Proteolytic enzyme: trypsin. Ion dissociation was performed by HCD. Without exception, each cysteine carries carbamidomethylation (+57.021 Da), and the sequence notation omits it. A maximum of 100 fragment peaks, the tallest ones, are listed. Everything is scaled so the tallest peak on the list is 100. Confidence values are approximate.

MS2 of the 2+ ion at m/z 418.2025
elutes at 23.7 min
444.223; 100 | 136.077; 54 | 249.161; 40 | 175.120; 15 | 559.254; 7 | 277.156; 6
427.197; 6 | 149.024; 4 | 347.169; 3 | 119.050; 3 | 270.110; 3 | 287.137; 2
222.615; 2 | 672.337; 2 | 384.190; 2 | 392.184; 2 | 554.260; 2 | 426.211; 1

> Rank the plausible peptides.
YLDPGDR [very high]

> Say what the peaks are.
136.077 [imm(Y)]; 175.120 [y1]; 222.615 [y4^2+]; 249.161 [a2]; 270.110 [internal DPG]; 277.156 [b2]; 347.169 [y3]; 392.184 [b3]; 426.211 [y4-H2O]; 427.197 [y4-NH3]; 444.223 [y4]; 559.254 [y5]; 672.337 [y6]

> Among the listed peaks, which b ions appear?
b2 and b3.

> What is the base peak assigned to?
m/z: 444.223 | Ion: y4 | Description: the last 4 residues (PGDR), charge 1+

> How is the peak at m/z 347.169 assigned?
m/z 347.169 = y3; the last 3 residues (GDR), charge 1+.

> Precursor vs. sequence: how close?
theoretical_mz=418.2009; error=+3.9 ppm.